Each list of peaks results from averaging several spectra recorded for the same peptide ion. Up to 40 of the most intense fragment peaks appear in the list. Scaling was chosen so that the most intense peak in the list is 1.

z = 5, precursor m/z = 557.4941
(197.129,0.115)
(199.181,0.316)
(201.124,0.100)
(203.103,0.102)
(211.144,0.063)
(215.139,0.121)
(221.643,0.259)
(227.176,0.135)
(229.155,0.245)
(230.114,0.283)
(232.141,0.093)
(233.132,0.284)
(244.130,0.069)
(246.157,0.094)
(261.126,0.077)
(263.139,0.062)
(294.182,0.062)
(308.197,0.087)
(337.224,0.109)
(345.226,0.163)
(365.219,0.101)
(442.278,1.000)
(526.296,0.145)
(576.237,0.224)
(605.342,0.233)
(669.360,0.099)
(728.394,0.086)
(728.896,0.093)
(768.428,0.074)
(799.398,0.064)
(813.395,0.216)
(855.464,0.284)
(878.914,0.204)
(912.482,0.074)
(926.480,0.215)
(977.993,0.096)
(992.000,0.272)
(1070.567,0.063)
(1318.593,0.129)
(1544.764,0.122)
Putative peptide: IIMEYLDERFPHPPLMPVYPVAR (confidence 90%)
Modified residues: none
Molecular formula: C131H199N31O32S2
Theoretical neutral mass: 2782.4339 Da
Share of listed intensity explained: 54%
Taxon: Escherichia coli
Order taken from the database: M3-H12, P13-L15, P17-V18, A22-R23
Labelled peaks:
- 197.129: internal PV
- 199.181: a2
- 211.144: internal PL
- 221.643: y4(2+)
- 227.176: b2
- 233.132: internal YP-CO
- 246.157: y2
- 261.126: internal YP
- 263.139: internal VY
- 308.197: internal PPL
- 345.226: y3
- 442.278: y4
- 605.342: y5
- 728.896: y13-NH3(2+)
- 926.480: b15(2+)
- 992.000: b16(2+)
- 1544.764: b12

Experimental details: The sample derives from Escherichia coli. Fragmented using HCD.